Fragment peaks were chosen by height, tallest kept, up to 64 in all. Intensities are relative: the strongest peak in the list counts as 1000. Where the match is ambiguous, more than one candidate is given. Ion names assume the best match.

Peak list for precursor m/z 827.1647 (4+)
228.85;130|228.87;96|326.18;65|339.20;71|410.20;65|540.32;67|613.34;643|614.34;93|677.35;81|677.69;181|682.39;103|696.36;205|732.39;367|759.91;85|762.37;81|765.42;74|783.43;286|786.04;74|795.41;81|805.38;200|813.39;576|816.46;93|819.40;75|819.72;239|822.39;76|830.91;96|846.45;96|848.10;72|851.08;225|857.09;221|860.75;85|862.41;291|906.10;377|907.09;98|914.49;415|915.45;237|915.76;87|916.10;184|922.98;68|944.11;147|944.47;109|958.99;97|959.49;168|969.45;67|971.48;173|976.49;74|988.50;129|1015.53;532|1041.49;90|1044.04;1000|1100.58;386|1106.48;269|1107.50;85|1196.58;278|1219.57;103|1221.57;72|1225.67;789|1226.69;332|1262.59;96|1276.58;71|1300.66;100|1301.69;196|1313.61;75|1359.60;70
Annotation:
- y11, 1225.67
- y11^2, 613.34
- y14^2 +HGV, 759.91
- y15^2 +L, 816.46
- y19^2, 1015.53
- y19^3, 677.35
- y20^2 +G, 1044.04
- y20^3, 696.36
- y21^2 +I, 1100.58
- b6, 540.32
- b8 +AA, 682.39
- b9 +T, 783.43
- b11 +M(+31.99)C(+57.02), 1106.48
- b12 +I, 1219.57
- b13 +G, 1276.58
- b4-18, 326.18
- b9-18, 765.42
- internal PVAA, 339.20
Top candidate: ASGKPVAATM(+31.99)C(+57.02)IGPEGDLHGVPPGEC(+57.02)AVRLVK [0.40] / another sequence or form [0.60]

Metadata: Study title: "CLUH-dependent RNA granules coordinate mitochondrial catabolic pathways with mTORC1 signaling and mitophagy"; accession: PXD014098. Species sampled: Mus musculus. The sample: material: primary hepatocytes; genotype: liver-specific Cluh knockout. Digestion of the proteins employed trypsin. How were the spectra acquired? On Q Exactive, using HCD.